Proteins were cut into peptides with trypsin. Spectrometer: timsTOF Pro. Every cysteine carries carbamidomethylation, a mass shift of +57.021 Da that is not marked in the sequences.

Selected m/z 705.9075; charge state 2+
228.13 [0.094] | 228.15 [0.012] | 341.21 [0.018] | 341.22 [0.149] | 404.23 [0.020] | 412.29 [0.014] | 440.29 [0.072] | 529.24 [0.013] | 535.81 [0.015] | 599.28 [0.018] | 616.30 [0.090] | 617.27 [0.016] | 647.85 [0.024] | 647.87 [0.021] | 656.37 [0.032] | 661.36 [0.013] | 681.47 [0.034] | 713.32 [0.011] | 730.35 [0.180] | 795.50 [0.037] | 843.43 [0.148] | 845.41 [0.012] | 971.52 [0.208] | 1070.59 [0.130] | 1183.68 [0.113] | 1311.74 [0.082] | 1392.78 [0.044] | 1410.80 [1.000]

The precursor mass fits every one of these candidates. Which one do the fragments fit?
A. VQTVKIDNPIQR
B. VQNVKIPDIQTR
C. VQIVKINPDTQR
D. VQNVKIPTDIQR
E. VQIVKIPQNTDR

VQIVKINPDTQR, option C. In terms of matched b and y ions, the counts are 4 for A, 5 for B, 14 for C, 4 for D and 12 for E.

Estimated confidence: 99%
Annotated peaks:
ion	m/z
y3	404.23
y5	616.30
y6	730.35
y7	843.43
y8	971.52
y9	1070.59
y10	1183.68
y11	1311.74
y11++	656.37
b2	228.13
b3	341.22
b4	440.29
b6	681.47
b7	795.50
y5-NH3	599.28
y6-NH3	713.32
y11-NH3++	647.85
precursor	1410.80